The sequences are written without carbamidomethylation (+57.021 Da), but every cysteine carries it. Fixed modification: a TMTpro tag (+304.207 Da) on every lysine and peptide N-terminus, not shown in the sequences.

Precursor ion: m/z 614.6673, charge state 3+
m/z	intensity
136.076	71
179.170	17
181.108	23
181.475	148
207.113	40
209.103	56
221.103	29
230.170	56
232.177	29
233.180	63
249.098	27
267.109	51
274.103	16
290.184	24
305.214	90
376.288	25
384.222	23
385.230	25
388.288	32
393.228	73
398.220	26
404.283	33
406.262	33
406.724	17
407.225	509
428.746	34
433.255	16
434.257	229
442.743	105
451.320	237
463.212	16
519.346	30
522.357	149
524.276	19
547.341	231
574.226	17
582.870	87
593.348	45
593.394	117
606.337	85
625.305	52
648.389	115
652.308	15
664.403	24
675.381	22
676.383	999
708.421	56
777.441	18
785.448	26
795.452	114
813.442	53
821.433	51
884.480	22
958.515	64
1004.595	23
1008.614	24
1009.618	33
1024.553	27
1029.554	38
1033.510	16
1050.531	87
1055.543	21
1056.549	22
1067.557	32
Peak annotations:
y1 +K	451.32
y2 +A	522.36
y3 +A	593.39
y4 +D	708.42
y5 +S	795.45
y6 +Y	958.52
y7 +A	1029.55
b1 +E	434.26
b2 +I	547.34
b3 +E	676.38
b4 +H	813.44
b4^2+	407.23
b5 +A	884.48
b5^2+	442.74
b6^2+ +Y	524.28
b8^2+ +SD	625.31
y5-H2O	777.44
b4-H2O^2+	398.22
a1	406.26
a2	519.35
a3	648.39
a4	785.45
HA-CO internal	181.11
HA internal	209.10
EH-H2O internal	249.10
EH internal	267.11
SDA internal	274.10
imm. Y	136.08
tag ion	305.21
Ranked matches:
#1 EIEHAYSDAAK (confidence 0.99)
Mods: only the fixed ones
Molecular formula: C69[13C]14H130N16[15N]4O26
Bond coverage: 10 of 10

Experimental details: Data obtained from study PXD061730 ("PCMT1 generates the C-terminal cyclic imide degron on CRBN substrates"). Organisms in this study: Homo sapiens and Mus musculus. Recorded for this sample: run type: fraction series; material: hippocampus; tmt channels: wild type and Crbn knockout mice (4 each); fraction: 14. The proteins had been digested by trypsin. Spectra were recorded on Orbitrap Eclipse using HCD fragmentation.